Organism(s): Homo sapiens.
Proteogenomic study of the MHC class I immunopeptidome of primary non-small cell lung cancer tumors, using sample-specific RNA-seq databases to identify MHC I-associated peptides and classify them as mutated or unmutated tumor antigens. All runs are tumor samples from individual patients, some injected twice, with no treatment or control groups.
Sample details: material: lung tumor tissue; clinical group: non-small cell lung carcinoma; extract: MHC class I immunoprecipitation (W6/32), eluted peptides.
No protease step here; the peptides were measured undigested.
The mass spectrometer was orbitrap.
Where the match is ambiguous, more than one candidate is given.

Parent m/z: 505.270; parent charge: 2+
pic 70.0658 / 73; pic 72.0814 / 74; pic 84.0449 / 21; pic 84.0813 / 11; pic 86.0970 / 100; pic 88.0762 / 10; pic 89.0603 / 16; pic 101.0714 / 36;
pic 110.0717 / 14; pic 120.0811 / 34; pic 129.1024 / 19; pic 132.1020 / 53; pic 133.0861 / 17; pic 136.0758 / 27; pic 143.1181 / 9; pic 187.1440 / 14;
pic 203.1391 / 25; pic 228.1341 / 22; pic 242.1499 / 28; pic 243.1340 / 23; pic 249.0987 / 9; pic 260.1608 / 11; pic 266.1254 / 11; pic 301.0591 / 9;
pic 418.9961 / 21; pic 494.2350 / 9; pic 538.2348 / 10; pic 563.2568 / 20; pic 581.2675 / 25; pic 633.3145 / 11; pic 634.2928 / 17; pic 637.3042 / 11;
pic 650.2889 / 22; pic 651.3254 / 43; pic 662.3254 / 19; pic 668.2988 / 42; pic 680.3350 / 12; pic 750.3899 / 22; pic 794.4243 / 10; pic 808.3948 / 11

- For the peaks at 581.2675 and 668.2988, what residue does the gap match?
  The step is 87.0313; serine (S) has residue mass 87.0320 and matches it.

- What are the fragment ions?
  m/z 132.1020: y1
m/z 266.1254: b2
m/z 581.2675: b5
m/z 668.2988: b6
m/z 249.0987: b2-NH3
m/z 563.2568: b5-H2O
m/z 650.2889: b6-H2O
m/z 101.0714: a1
m/z 70.0658: immonium P
m/z 84.0449: immonium Q-NH3
m/z 86.0970: immonium L/I
m/z 110.0717: immonium H

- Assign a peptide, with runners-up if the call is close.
  #1 QHISDSPII (0.99)